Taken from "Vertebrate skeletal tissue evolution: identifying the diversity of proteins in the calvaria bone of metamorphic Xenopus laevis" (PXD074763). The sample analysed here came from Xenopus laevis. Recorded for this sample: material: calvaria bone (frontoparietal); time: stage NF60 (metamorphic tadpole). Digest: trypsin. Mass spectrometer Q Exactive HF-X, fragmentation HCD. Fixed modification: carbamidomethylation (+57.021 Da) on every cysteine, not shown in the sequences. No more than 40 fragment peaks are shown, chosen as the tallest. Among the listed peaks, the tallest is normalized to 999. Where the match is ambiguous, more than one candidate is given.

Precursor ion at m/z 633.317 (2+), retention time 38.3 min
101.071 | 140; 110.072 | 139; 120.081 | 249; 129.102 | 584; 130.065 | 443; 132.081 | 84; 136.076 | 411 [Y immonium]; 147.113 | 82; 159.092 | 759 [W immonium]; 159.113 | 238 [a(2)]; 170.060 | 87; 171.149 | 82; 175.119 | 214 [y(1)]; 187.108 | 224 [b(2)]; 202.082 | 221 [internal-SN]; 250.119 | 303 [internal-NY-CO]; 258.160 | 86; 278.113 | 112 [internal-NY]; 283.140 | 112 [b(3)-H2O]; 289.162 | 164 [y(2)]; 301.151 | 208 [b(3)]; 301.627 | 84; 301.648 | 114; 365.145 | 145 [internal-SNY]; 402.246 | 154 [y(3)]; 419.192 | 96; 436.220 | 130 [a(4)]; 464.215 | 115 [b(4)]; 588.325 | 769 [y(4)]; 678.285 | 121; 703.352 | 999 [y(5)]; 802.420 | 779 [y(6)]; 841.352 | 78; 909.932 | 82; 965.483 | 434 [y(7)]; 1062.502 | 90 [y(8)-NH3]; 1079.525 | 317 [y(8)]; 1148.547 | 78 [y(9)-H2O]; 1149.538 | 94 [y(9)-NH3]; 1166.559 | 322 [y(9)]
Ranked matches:
#1 VSNYVDWINR (prob. 0.99)
PTMs: none
Elemental formula: C57H84N16O17
Intensity explained: 74%
Bond coverage: 9 of 9
Observed mass: 1264.619 Da